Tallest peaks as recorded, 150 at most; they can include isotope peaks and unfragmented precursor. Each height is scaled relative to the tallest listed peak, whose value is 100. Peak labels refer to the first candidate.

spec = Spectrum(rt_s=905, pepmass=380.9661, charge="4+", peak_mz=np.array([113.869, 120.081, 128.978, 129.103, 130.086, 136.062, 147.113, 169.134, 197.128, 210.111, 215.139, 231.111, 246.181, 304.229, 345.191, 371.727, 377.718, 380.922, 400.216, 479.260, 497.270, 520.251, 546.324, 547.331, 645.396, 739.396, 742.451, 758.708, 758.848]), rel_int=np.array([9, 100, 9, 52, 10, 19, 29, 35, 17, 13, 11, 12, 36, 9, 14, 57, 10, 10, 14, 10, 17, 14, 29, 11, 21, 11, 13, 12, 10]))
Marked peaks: 147.11 = y1 +K, 246.18 = y2 +V, 129.10 = y1-H2O, 130.09 = y1-NH3, 520.25 = b4-H2O, 120.08 = Imm-F
Best hit: KFDFDLILPWVK (50%); or none of these (50%)
Observed mass: 1519.835 Da

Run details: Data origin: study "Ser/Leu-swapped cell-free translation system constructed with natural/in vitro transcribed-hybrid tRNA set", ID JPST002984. Experimental condition: organism: none (cell-free translation system, Escherichia coli components); material: cell-free translation products (peptides). The proteins underwent trypsin digestion. MS instrument: Q Exactive | fragmentation: HCD.